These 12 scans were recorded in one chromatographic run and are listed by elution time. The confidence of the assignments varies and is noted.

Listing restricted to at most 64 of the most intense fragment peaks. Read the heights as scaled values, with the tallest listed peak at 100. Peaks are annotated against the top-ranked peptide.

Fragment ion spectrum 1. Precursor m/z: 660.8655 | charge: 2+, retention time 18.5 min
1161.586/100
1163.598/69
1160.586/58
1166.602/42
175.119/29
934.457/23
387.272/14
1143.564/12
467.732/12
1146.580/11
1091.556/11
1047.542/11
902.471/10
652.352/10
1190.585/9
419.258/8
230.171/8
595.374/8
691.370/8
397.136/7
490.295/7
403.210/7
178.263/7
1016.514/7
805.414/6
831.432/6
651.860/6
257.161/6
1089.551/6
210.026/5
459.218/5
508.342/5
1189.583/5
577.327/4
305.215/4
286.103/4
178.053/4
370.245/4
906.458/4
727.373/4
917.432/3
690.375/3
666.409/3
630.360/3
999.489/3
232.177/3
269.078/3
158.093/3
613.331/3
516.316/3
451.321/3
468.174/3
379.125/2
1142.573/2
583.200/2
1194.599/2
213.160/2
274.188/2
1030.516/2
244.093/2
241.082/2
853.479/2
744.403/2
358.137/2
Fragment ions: y1 +R = 175.12 | y2 +V = 274.19 | y3 +L = 387.27 | y4 +E = 516.32 | y5 +N = 630.36 | y6 +N = 744.40 | y7 +S = 831.43 | y8 +A = 902.47 | b1 +(tmtpro)-N = 419.26 | b2 +A = 490.30 | b3 +S = 577.33 | b4 +N = 691.37 | b5 +N = 805.41 | b6 +E = 934.46 | b7 +L = 1047.54 | y1-NH3 = 158.09 | y2-NH3 = 257.16 | y3-NH3 = 370.25 | y5-NH3 = 613.33 | y6-NH3 = 727.37 | b6-NH3 = 917.43 | b7-NH3 = 1030.52 | a6 = 906.46 | p-H2O++ = 651.86 | p-NH3++ = 652.35 | NNE internal = 358.14 | whole tag = 305.22
Putative IDs:
1) (tmtpro)-NASNNELVR [99%]
Modifications: a TMTpro tag on the N-terminus | Calculated monoisotopic mass: 1319.7118 Da | Precursor error: +3.5 ppm | Explained intensity: 30% | Bonds covered: 8 of 8 | Measured neutral mass: 1319.716 Da

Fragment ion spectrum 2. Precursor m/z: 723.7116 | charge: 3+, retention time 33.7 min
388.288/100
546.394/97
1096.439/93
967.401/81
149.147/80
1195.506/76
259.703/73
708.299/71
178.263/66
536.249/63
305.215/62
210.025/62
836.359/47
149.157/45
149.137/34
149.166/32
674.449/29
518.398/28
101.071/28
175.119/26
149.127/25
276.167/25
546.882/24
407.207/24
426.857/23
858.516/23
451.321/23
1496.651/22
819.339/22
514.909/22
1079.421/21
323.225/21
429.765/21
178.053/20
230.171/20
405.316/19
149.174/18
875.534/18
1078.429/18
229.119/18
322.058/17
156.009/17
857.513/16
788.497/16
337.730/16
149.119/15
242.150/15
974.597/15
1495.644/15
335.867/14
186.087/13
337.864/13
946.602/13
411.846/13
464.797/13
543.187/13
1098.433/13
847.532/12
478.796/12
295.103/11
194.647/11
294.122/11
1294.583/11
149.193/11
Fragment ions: y1 +R = 175.12 | y2 +T = 276.17 | y3 +M = 407.21 | y4 +E = 536.25 | y6 +GD = 708.30 | y7 +Q = 836.36 | y8 +M = 967.40 | y9 +E = 1096.44 | y10 +V = 1195.51 | y11 +V = 1294.58 | y14 +GGS = 1495.64 | b2 +K(tmtpro)I = 546.39 | b3 +Q = 674.45 | b3++ = 337.73 | b5 +GG = 788.50 | b6 +S = 875.53 | b7 +V = 974.60 | y7-NH3 = 819.34 | y9-H2O = 1078.43 | y9-NH3 = 1079.42 | b6-H2O = 857.51 | b7-H2O++ = 478.80 | a1 = 405.32 | a2 = 518.40 | a6 = 847.53 | a7 = 946.60 | QG internal = 186.09 | VE internal = 229.12 | IQ internal = 242.15 | imm(Q) = 101.07 | whole tag = 305.22 | y14 13C = 1496.65
Putative IDs:
1) K(tmtpro)IQGGSVVEMQGDEMTR [90%]
Modifications: a TMTpro tag on K1 | Calculated monoisotopic mass: 2168.0890 Da | Precursor error: +11.0 ppm | Explained intensity: 54% | Bonds covered: 13 of 16 | Measured neutral mass: 2168.113 Da

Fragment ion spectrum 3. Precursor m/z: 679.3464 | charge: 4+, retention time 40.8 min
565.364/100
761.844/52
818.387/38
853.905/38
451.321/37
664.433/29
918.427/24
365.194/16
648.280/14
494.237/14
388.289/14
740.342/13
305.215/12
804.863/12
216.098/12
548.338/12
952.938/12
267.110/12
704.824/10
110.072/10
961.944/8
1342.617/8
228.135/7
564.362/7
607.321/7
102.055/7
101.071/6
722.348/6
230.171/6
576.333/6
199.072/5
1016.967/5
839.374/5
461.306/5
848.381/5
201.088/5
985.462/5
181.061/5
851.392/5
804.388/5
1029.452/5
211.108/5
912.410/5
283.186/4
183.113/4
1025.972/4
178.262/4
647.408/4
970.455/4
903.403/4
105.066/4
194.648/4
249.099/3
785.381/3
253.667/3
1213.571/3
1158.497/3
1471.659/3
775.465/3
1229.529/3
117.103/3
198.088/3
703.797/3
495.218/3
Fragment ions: y1 +K(tmtpro) = 451.32 | y2 +N = 565.36 | y2++ = 283.19 | y3 +V = 664.43 | b2 +VQ = 228.14 | b3 +H = 365.19 | b4 +E = 494.24 | b5 +L = 607.32 | b6 +D = 722.35 | b7 +E = 851.39 | b13++ = 761.84 | b14++ +I = 818.39 | b15++ +A = 853.91 | b16++ +E = 918.43 | b17++ +S = 961.94 | b18++ +Q = 1025.97 | y2-NH3 = 548.34 | y3-NH3 = 647.41 | y4-NH3 = 775.47 | b2-NH3 = 211.11 | b17-H2O++ = 952.94 | b18-H2O++ = 1016.97 | SQ-H2O internal = 198.09 | EA internal = 201.09 | SQ internal = 216.10 | HE-H2O internal = 249.10 | HE internal = 267.11 | HELD internal = 495.22 | imm(Q) = 101.07 | imm(E) = 102.06 | imm(H) = 110.07 | whole tag = 305.22
Putative IDs:
1) VQHELDEAEERADIAESQVNK(tmtpro) [99%]
Modifications: a TMTpro tag on K21 | Calculated monoisotopic mass: 2713.3480 Da | Precursor error: +3.1 ppm | Explained intensity: 73% | Bonds covered: 14 of 20 | Measured neutral mass: 2713.356 Da

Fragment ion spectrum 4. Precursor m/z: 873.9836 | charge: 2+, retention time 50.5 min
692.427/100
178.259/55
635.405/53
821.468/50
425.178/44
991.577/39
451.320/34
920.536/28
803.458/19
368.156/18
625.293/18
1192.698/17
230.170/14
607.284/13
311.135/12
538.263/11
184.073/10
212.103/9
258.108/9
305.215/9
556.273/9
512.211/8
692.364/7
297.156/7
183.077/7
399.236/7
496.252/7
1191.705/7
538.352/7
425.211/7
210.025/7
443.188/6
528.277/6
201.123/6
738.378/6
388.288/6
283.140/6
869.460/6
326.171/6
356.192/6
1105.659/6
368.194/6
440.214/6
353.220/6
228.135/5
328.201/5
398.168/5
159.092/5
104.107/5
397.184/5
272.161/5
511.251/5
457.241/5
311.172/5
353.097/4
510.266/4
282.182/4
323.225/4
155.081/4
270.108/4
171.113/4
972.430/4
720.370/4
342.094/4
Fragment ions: y1 +K(tmtpro) = 451.32 | y2 +S = 538.35 | y3 +P = 635.41 | y4 +G = 692.43 | y5 +E = 821.47 | y6 +V = 920.54 | y7 +A = 991.58 | b3 +EAG = 258.11 | b6 +AGG = 443.19 | b7 +L = 556.27 | y5-H2O = 803.46 | b2-H2O = 183.08 | b4-H2O = 311.14 | b5-H2O = 368.16 | b6-H2O = 425.18 | b7-H2O = 538.26 | b8-H2O = 625.29 | b9-H2O = 738.38 | a7 = 528.28 | GP internal = 155.08 | GL internal = 171.11 | LS internal = 201.12 | GGL internal = 228.14 | SIA internal = 272.16 | whole tag = 305.22
Putative IDs:
1) EAGAGGLSIAVEGPSK(tmtpro) [99%]
Modifications: a TMTpro tag on K16 | Calculated monoisotopic mass: 1745.9484 Da | Precursor error: +2.4 ppm | Explained intensity: 63% | Bonds covered: 10 of 15 | Measured neutral mass: 1745.953 Da

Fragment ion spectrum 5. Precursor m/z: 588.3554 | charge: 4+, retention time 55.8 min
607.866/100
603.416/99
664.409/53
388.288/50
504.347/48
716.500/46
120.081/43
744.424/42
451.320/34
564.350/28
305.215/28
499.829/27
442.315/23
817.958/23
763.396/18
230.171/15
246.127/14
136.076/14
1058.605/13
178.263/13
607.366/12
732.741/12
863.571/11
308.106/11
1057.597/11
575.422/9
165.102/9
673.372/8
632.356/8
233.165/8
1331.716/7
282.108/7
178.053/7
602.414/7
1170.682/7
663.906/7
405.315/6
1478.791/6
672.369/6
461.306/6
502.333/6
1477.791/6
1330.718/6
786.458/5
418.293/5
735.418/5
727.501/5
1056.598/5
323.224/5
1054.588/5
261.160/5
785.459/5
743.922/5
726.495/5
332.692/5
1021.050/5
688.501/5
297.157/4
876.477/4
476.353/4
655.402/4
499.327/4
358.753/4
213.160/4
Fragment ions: y1 +K(tmtpro) = 451.32 | y2++ +K(tmtpro) = 442.32 | y3++ +D = 499.83 | y4++ +E = 564.35 | y5++ +S = 607.87 | y6++ +L = 664.41 | y7++ +C(cam) = 744.42 | y8++ +F = 817.96 | b2 +K(tmtpro)A = 504.35 | b3 +V = 603.42 | b4 +L = 716.50 | b4++ = 358.75 | b5 +F = 863.57 | y6-H2O++ = 655.40 | y7-H2O++ = 735.42 | a1 = 405.32 | a2 = 476.35 | a3 = 575.42 | a4 = 688.50 | VL internal = 213.16 | LF-CO internal = 233.17 | LF internal = 261.16 | FC(cam) internal = 308.11 | imm(F) = 120.08 | whole tag = 305.22
Putative IDs:
1) K(tmtpro)AVLFC(cam)LSEDK(tmtpro)K(tmtpro) [99%]
Modifications: a TMTpro tag on K1, carbamidomethylation on C6, a TMTpro tag on K11 and a TMTpro tag on K12 | Calculated monoisotopic mass: 2349.3912 Da | Precursor error: +0.6 ppm | Explained intensity: 66% | Bonds covered: 10 of 11 | Measured neutral mass: 2349.392 Da

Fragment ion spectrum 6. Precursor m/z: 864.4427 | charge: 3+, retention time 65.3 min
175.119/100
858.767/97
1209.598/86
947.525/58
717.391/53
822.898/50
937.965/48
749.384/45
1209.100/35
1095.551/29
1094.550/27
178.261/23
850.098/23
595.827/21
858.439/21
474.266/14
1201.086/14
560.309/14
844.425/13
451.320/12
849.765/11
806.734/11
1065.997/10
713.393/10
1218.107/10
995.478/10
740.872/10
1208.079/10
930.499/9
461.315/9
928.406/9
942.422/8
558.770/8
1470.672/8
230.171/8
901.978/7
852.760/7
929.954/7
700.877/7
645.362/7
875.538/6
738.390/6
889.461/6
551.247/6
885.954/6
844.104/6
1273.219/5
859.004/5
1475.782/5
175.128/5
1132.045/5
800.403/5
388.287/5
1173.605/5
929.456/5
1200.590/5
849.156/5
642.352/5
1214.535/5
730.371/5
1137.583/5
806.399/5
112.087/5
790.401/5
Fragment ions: y1 +R = 175.12 | y6 = 717.39 | y8 +YD = 995.48 | y9 +V = 1094.55 | y15++ = 822.90 | y21++ = 1066.00 | b1 +(tmtpro)-R = 461.32 | b7 = 947.53 | b7++ = 474.27 | b9++ +TA = 560.31 | b10++ +A = 595.83 | b11++ +V = 645.36 | b13++ +AD(na) = 749.38 | b16++ +VYD = 937.97 | b21++ = 1209.10 | y10-NH3 = 1214.54 | b7-NH3 = 930.50 | b13-NH3++ = 740.87 | b14-NH3++ = 790.40 | b16-NH3++ = 929.46 | b21-NH3++ = 1200.59 | p-H2O+++ = 858.44 | p-NH3+++ = 858.77 | imm(R-NH3) = 112.09 | b16-NH3++ 13C = 929.95 | y9 13C = 1095.55 | b21-NH3++ 13C = 1201.09 | b21++ 13C = 1209.60
Putative IDs:
1) (tmtpro)-RGTGGVDTAAVADVYDISNIDR + a sodium ion in place of a proton (+21.982 Da) (site open) [40%]
2) something unlisted [60%]
Measured neutral mass: 2590.306 Da

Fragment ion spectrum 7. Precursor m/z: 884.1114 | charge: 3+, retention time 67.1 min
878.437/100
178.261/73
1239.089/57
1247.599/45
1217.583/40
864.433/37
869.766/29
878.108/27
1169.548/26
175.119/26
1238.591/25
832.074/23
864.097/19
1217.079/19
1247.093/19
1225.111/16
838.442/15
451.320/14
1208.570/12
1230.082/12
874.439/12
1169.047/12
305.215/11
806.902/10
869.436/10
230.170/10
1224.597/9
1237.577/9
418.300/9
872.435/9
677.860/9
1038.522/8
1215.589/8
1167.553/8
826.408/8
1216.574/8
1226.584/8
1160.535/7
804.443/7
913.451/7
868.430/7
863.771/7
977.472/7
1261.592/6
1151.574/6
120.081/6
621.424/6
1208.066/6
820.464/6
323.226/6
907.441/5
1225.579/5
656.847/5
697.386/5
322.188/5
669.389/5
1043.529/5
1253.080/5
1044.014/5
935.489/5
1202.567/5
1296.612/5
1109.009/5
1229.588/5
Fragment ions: y1 +R = 175.12 | y2 +F = 322.19 | y7 = 838.44 | y9 +AE = 1038.52 | y11 +EE = 1296.61 | y16++ = 977.47 | b1 +(tmtpro)-L = 418.30 | b3 +QE(na) = 697.39 | b8++ = 677.86 | b10++ +EE = 806.90 | b18-H2O++ = 1229.59 | b18-NH3++ = 1230.08 | a3 = 669.39 | p-H2O+++ = 878.11 | p-NH3+++ = 878.44 | imm(F) = 120.08 | whole tag = 305.22
Putative IDs:
1) (tmtpro)-LQEEMLQREEAESTLQSFR with a sodium ion in place of a proton (+21.982 Da); the site is not settled [90%]
Measured neutral mass: 2649.312 Da

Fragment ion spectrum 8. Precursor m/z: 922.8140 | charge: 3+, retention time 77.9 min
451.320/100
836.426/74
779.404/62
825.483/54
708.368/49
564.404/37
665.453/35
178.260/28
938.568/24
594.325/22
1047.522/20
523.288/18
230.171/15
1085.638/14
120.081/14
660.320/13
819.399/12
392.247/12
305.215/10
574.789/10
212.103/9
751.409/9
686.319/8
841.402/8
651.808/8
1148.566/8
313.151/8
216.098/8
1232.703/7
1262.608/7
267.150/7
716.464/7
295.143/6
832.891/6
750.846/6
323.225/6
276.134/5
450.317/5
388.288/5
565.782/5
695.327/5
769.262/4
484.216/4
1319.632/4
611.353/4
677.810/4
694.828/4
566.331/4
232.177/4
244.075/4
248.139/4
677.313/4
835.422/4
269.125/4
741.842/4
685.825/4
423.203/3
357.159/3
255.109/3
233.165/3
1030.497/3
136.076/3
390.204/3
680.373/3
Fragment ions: y1 +K(tmtpro) = 451.32 | y2 +I = 564.40 | y3 +T = 665.45 | y4 +C(cam) = 825.48 | y5 +I = 938.57 | y6 +F = 1085.64 | y7 +F = 1232.70 | b1 +(tmtpro)-S = 392.25 | b2 +M = 523.29 | b3 +A = 594.33 | b4 +N = 708.37 | b5 +A = 779.40 | b6 +G = 836.43 | b8 +PN = 1047.52 | b9 +T = 1148.57 | b10 +N = 1262.61 | b11 +G = 1319.63 | b6-NH3 = 819.40 | b8-NH3 = 1030.50 | a3 = 566.33 | a4 = 680.37 | a5 = 751.41 | PN internal = 212.10 | NT internal = 216.10 | QF-CO internal = 248.14 | FF-CO internal = 267.15 | GPN internal = 269.13 | QF internal = 276.13 | FF internal = 295.14 | PNT internal = 313.15 | QFF internal = 423.20 | PNTNG internal = 484.22 | imm(F) = 120.08 | whole tag = 305.22
Putative IDs:
1) (tmtpro)-SMANAGPNTNGSQFFIC(cam)TIK(tmtpro) [99%]
Modifications: a TMTpro tag on the N-terminus, carbamidomethylation on C17 and a TMTpro tag on K20 | Calculated monoisotopic mass: 2765.4126 Da | Precursor error: +2.7 ppm | Explained intensity: 78% | Bonds covered: 17 of 19 | Measured neutral mass: 2765.420 Da

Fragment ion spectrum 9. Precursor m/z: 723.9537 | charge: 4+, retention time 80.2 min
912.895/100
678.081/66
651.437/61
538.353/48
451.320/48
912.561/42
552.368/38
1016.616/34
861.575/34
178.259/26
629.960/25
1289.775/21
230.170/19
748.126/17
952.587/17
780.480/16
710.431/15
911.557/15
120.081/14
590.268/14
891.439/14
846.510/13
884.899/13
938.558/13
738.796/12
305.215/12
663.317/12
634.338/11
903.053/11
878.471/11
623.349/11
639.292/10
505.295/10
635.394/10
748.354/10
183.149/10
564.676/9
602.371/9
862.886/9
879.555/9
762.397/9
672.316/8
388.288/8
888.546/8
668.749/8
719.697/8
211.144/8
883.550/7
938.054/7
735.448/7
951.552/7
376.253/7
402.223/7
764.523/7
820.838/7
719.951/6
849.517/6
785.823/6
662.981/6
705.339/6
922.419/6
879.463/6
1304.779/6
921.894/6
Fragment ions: y1 +K(tmtpro) = 451.32 | y2 +S = 538.35 | y3 +I = 651.44 | y4 +I = 764.52 | y5 +P = 861.58 | b6++ = 846.51 | b6+++ = 564.68 | b7++ +I = 903.05 | b7+++ = 602.37 | b8++ +V = 952.59 | b8+++ = 635.39 | b9++ +Q = 1016.62 | b9+++ = 678.08 | b10+++ +P = 710.43 | b11+++ +I = 748.13 | b12+++ +I = 785.82 | p-NH3++++ = 719.70 | whole tag = 305.22 | p-NH3++++ 13C = 719.95
Putative IDs:
1) (tmtpro)-K(tmtpro)K(tmtpro)ELEEIVQPIISK(tmtpro) with a sodium ion in place of a proton (+21.982 Da) (unlocalised) [90%]
Measured neutral mass: 2891.786 Da

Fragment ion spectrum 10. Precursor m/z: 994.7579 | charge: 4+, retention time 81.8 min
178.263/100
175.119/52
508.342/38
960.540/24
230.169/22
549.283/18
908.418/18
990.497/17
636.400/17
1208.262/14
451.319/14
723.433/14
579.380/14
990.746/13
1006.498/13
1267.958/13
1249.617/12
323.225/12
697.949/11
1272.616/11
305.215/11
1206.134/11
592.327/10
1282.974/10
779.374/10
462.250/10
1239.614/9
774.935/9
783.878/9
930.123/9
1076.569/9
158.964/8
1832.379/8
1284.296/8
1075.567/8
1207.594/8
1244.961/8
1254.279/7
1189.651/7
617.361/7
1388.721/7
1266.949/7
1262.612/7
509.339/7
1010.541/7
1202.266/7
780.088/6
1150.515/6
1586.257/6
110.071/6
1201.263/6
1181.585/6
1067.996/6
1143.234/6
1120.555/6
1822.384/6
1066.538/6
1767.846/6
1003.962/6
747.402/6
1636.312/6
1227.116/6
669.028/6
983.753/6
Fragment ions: y1 +R = 175.12 | y5 = 617.36 | y8 +TIE = 960.54 | y9 +D = 1075.57 | b2 +(tmtpro)-ED = 549.28 | b4 +TE = 779.37 | b5 +E = 908.42 | b10++ = 783.88 | b14++ = 1068.00 | y20-NH3++ = 1388.72 | imm(H) = 110.07 | whole tag = 305.22 | y9 13C = 1076.57
Putative IDs:
1) (tmtpro)-EDTEEHHLRDYFEEYGK(tmtpro)IDTIEIITDR selected as M+1 [90%]
Modifications: a TMTpro tag on the N-terminus and a TMTpro tag on K17 | Calculated monoisotopic mass: 3973.9831 Da | Explained intensity: 24% | Bonds covered: 9 of 26 | Measured neutral mass: 3975.002 Da (M+1 peak)

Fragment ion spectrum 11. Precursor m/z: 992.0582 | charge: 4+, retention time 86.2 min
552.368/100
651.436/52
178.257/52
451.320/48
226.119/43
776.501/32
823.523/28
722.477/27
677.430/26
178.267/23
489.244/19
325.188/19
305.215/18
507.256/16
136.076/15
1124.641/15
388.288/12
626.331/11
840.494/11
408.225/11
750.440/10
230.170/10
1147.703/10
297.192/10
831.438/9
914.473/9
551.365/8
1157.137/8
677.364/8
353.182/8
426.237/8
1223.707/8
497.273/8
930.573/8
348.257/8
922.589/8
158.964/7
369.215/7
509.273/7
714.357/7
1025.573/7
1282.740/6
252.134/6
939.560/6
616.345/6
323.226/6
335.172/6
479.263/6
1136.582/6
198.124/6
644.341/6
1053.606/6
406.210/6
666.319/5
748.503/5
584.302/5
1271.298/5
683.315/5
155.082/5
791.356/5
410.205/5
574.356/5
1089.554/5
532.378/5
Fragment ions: y1 +K(tmtpro) = 451.32 | y2 +T = 552.37 | y3 +V = 651.44 | y4 +A = 722.48 | y5 +T = 823.52 | y6 +V = 922.59 | y8 +PQ = 1147.70 | y8++ = 574.36 | y12++ = 750.44 | b7 = 644.34 | b12 = 1089.55 | b7-H2O = 626.33 | a7 = 616.35 | PGP internal = 252.13 | PQV internal = 325.19 | PPGT internal = 353.18 | PGIT internal = 369.22 | PGPPG internal = 406.21 | TPQV internal = 426.24 | PQVTA internal = 497.27 | PGPPGT internal = 507.26 | PFK(tmtpro) internal = 677.43 | PFK(tmtpro)V internal = 776.50 | YPFK(tmtpro) internal = 840.49 | PFK(tmtpro)VPG internal = 930.57 | imm(Y) = 136.08 | whole tag = 305.22
Putative IDs:
1) YGVGPGITSASVVANYPFK(tmtpro)VPGPPGTPQVTAVTK(tmtpro) [90%]
Modifications: a TMTpro tag on K19 and a TMTpro tag on K34 | Calculated monoisotopic mass: 3964.1959 Da | Precursor error: +2.0 ppm | Explained intensity: 57% | Bonds covered: 10 of 33 | Measured neutral mass: 3964.204 Da

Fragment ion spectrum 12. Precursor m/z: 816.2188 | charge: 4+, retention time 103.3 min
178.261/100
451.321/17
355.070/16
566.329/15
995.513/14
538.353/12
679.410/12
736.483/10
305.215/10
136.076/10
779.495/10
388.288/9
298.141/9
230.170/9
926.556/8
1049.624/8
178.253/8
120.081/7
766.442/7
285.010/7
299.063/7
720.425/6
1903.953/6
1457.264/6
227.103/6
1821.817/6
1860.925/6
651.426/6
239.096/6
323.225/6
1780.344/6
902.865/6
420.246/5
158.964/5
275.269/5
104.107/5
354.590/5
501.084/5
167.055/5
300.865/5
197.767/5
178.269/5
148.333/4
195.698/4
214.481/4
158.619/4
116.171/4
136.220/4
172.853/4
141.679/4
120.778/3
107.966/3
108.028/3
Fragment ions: y1 +K(tmtpro) = 451.32 | y2 +S = 538.35 | y4 +QI = 779.50 | y5 +F = 926.56 | y7++ +K(tmtpro)I = 736.48 | y13++ = 1049.62 | b2 +(tmtpro)-FN = 566.33 | b3 +I = 679.41 | b4 +S = 766.44 | b7 +N(deam)GG = 995.51 | APE internal = 298.14 | imm(F) = 120.08 | whole tag = 305.22
Putative IDs:
1) (tmtpro)-FNISN(deam)GGPAPEAITDK(tmtpro)IFQISK(tmtpro) selected as M+1 [90%]
Modifications: a TMTpro tag on the N-terminus, deamidation on N5, a TMTpro tag on K16 and a TMTpro tag on K22 | Calculated monoisotopic mass: 3259.8274 Da | Explained intensity: 30% | Bonds covered: 10 of 21 | Measured neutral mass: 3260.846 Da (M+1 peak)

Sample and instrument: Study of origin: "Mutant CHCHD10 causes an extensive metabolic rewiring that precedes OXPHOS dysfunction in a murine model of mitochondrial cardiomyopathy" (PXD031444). The sample was sourced from Mus musculus. Recorded for this sample: material: heart. Proteins were subjected to digestion with trypsin. Fragment spectra were generated by HCD and measured on Orbitrap Fusion Lumos.